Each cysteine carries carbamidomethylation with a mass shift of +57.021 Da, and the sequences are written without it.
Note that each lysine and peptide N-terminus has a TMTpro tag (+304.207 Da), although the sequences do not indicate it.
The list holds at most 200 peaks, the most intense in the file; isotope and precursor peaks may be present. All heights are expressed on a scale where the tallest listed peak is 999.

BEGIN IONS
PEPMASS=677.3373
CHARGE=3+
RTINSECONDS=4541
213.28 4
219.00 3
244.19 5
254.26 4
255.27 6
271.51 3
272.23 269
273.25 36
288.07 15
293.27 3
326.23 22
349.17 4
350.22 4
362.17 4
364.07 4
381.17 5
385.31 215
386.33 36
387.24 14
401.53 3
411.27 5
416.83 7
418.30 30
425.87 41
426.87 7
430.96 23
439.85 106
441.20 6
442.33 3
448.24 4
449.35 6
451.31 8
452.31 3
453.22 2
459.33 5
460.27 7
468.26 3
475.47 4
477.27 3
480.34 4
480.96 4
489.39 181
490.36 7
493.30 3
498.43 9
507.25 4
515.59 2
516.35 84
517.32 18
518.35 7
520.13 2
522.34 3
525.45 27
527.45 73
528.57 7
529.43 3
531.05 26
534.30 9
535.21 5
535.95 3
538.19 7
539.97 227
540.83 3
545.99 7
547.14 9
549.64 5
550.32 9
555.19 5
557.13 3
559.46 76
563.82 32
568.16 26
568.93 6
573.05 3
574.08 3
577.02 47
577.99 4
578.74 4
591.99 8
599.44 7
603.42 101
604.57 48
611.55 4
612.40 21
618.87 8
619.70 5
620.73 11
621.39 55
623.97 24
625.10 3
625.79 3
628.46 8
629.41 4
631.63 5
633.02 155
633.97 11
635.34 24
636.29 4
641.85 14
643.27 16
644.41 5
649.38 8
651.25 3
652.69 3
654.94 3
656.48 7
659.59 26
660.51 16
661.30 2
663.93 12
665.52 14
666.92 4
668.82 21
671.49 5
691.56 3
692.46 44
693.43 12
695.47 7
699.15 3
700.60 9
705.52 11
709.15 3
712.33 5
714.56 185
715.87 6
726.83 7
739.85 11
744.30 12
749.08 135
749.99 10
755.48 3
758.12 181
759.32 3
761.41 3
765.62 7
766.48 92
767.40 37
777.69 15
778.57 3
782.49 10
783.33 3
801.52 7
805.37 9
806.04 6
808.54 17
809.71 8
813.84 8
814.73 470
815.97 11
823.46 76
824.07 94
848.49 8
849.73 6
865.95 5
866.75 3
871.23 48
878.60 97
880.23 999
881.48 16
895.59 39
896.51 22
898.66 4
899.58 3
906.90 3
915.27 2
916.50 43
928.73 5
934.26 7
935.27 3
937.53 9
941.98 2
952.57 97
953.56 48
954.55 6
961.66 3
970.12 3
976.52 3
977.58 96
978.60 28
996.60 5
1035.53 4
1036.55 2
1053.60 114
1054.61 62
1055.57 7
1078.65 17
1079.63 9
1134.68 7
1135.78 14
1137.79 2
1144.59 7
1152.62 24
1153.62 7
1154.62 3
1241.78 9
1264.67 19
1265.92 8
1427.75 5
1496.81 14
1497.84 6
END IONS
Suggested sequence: GSGEGWVTGEYSMLPR
Assignment confidence: secure, 99%
Other contenders: -
PTMs: only the fixed ones; Formula: C83[13C]7H137N21[15N]2O28S; Calculated monoisotopic mass: 2028.9900 Da; Mass error: +0.1 ppm; Matched intensity: 77%; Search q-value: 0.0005; Residues whose order the peaks leave open: G1-E4, P15-R16
Peak identities: 880.23 -> b14++; 814.73 -> b13-H2O++; 272.23 -> y2; 539.97 -> b8++; 385.31 -> y3; 714.56 -> b11++; 758.12 -> b12++; 489.39 -> b7++ or b3-NH3; 633.02 -> b10++; 749.08 -> b12-H2O++; 1053.60 -> y9; 439.85 -> b6++; 603.42 -> y5; 878.60 -> b6; 952.57 -> y8; 977.58 -> b7; 766.48 -> y6; 516.35 -> y4; 559.46 -> b9-H2O++; 823.46 -> b13++; 527.45 -> y9++; 1054.61 -> y9 isotope; 604.57 -> y5 isotope; 953.56 -> y8 isotope; 871.23 -> b14-H2O++; 577.02 -> y10++; 692.46 -> b5; 895.59 -> y7; 767.40 -> y6 isotope; 386.33 -> y3 isotope; 978.60 -> b7 isotope; 531.05 -> b8-H2O++; 635.34 -> b4; 623.97 -> b10-H2O++; 1152.62 -> y10; 896.51 -> y7 isotope; 517.32 -> y4 isotope; 693.43 -> b5 isotope; 1153.62 -> y10 isotope; 636.29 -> b4 isotope

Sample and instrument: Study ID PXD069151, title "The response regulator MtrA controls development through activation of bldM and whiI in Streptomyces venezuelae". The sample under study is from Streptomyces venezuelae. Proteolysis was carried out with trypsin. MS instrument: Orbitrap Eclipse | fragmentation: CID. Fragments were measured at unit resolution, so match them within 0.5 m/z.